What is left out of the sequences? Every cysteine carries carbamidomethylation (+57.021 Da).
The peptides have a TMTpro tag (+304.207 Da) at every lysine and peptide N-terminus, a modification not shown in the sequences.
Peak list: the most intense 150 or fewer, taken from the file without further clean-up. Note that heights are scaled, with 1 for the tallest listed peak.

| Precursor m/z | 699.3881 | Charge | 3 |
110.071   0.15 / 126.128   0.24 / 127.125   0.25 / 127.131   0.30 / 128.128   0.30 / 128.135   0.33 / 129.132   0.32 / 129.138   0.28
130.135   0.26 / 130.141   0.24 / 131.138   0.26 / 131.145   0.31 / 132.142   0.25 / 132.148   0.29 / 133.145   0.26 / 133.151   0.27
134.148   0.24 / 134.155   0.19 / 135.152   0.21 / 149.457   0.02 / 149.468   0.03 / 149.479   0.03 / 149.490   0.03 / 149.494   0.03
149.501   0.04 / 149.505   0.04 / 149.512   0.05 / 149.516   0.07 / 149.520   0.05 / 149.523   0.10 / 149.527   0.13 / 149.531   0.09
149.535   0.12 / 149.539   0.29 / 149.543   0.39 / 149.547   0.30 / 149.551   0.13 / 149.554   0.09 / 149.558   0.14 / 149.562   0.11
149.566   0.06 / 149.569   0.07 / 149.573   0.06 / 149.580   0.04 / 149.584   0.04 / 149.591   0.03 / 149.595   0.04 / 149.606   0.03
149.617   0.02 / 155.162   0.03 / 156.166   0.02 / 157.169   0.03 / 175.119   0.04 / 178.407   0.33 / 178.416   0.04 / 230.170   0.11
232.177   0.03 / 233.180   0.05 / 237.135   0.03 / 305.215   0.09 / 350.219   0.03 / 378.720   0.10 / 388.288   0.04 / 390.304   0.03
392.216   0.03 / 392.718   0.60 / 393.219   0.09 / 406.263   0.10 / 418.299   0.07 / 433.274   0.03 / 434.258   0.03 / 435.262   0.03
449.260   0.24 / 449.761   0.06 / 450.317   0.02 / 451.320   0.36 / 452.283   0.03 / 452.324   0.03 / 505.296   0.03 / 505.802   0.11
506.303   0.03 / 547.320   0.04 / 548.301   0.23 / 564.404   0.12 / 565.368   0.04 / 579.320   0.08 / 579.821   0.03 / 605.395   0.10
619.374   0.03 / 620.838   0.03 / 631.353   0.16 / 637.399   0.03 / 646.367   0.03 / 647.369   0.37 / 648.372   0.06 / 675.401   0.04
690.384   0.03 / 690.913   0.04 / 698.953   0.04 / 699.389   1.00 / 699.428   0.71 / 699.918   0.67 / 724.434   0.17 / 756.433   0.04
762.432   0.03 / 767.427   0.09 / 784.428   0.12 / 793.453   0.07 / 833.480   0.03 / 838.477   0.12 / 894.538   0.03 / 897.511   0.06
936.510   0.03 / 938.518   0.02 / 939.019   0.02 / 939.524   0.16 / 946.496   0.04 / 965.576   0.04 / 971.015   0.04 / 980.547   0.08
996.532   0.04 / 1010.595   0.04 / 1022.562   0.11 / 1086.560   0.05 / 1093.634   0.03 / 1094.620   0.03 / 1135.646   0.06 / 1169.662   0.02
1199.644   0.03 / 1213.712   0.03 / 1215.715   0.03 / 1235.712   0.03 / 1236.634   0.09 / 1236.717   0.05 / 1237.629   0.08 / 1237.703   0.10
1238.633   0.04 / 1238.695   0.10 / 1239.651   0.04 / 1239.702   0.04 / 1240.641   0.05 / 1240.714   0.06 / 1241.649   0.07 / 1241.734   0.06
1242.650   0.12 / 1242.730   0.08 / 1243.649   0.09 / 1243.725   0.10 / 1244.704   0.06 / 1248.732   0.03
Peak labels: 110.071: imm(H), 126.128: reporter ion, 127.125: reporter ion, 127.131: reporter ion, 128.128: reporter ion, 128.135: reporter ion, 129.132: reporter ion, 129.138: reporter ion, 130.135: reporter ion, 130.141: reporter ion, 131.138: reporter ion, 131.145: reporter ion, 132.142: reporter ion, 132.148: reporter ion, 133.145: reporter ion, 133.151: reporter ion, 134.148: reporter ion, 134.155: reporter ion, 135.152: reporter ion, 305.215: intact tag, 350.219: internal VHL, 392.718: b4++, 393.219: b4++ iso1, 433.274: b1, 449.260: b5++, 449.761: b5++ iso1, 451.320: y1, 452.324: y1 iso1, 505.802: b6++, 506.303: b6++ iso1, 548.301: b2, 564.404: y2, 579.320: b7++, 579.821: b7++ iso1, 619.374: a3, 620.838: b8-H2O++, 647.369: b3, 648.372: b3 iso1, 699.389: p+++, 724.434: y3, 756.433: a4, 784.428: b4, 838.477: y4, 897.511: b5, 939.524: y5, 1010.595: b6, 1022.562: y6-CH4SO, 1086.560: y6, 1093.634: b7-CH4SO, 1135.646: y7-CH4SO, 1199.644: y7, 1241.649: b8-NH3, 1248.732: y8-CH4SO
Potential peptides:
1. QDVHLLM[Oxidation]TNCIK [very strong, 99%]
Molecular formula: C78[13C]14H156N20[15N]4O26S2
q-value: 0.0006
Neutral mass: 2095.142 Da

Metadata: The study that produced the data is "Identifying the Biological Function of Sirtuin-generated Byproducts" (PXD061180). The specimen is from Homo sapiens. The study asks whether O-acetyl-ADP-ribose, a byproduct of sirtuin deacetylation, and related metabolites bind proteins. HCT116 cell lysates were treated with water or each metabolite, heated over a temperature gradient, and the soluble proteome was quantified in one TMTpro multiplex using a proteome integral solubility (PISA) assay. The runs are basic reversed-phase fractions of that single multiplex. Protein digestion was performed with trypsin. Instrument: Orbitrap Fusion Lumos (fragmentation by HCD).